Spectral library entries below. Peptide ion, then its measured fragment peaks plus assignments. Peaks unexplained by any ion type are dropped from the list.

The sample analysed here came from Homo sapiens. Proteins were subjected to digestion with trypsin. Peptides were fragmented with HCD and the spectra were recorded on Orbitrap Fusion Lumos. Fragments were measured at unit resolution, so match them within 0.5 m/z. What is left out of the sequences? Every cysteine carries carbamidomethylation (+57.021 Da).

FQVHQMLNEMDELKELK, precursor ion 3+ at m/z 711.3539
260.2 58 y2+
276.2 100 b2+
389.2 62 y3+
582.3 86 b14+++
640.4 67 b5+
771.4 74 b6+
874.4 64 y7+
879.6 74 y14++
993.6 56 b16++
1005.6 55 y8+
Match confidence: near certain, 99%

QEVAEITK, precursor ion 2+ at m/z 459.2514
129.1 66 y1-H2O+
147.1 39 y1+
230.1 24 a2+
240.2 26 b2-H2O+
241.1 33 b2-NH3+
248.1 68 y2+
330.8 19 y6++
340.2 34 b3-NH3+
361.2 53 y3+
410.3 23 b4-H2O+
450.3 87 p-H2O++
490.3 54 y4+
491.3 22 y4+ isotope
561.3 100 y5+
562.3 33 y5+ isotope
652.4 36 b6-H2O+
660.4 66 y6+
661.4 22 y6+ isotope
Match confidence: near certain, 99%

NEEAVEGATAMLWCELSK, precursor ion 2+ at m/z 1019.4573
216.1 32 a2+
226.1 31 b2-H2O+
227.1 33 b2-NH3+
244.1 95 b2+
356.0 26 b3-NH3+
373.2 100 b3+
374.2 29 b3+ isotope
427.2 43 b4-NH3+
444.2 91 b4+
476.2 33 y4+
543.2 30 b5+
636.3 61 y5+
822.5 57 y6+
823.4 38 y6+ isotope
935.5 28 y7+
1066.5 32 y8+
1238.6 28 y10+
1366.6 45 y12+
Match confidence: very likely, 90%

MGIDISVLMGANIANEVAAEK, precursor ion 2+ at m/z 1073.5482
347.2 12 y3+
399.2 11 b4-H2O+
417.2 77 b4+
418.3 32 y4+
502.3 18 a5+
517.3 15 y5+
530.2 13 b5+
629.3 11 y6-NH3+
698.4 20 b7-H2O+
716.4 18 b7+
760.4 21 y7+
829.4 11 b8+
831.4 31 y8+
944.4 11 y9+
1058.6 34 y10+
1059.6 15 y10+ isotope
1129.6 20 y11+
1130.6 12 y11+ isotope
1186.6 100 y12+
1187.7 72 y12+ isotope
1317.7 63 y13+
1430.8 60 y14+
1431.8 59 y14+ isotope
1529.9 14 y15+
1616.9 30 y16+
1617.9 28 y16+ isotope
Match confidence: near certain, 99%

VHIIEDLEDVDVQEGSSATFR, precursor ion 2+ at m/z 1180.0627
237.1 100 b2+
350.1 77 b3+
351.1 18 b3+ isotope
463.4 14 b4+
592.3 10 b5+
707.4 29 b6+
725.4 19 y7+
820.4 11 b7+
854.4 13 y8+
949.6 13 b8+
982.5 19 y9+
983.4 10 y9+ isotope
1064.6 11 b9+
1081.6 29 y10+
1082.5 15 y10+ isotope
1196.6 24 y11+
1278.7 12 b11+
1279.6 11 b11+ isotope
1295.6 27 y12+
1296.6 9 y12+ isotope
1410.7 26 y13+
1411.8 19 y13+ isotope
1539.7 22 y14+
1540.8 15 y14+ isotope
1652.8 18 y15+
1653.9 15 y15+ isotope
1767.8 12 y16+
1897.0 29 y17+
1897.8 24 y17+ isotope
Match confidence: very likely, 90%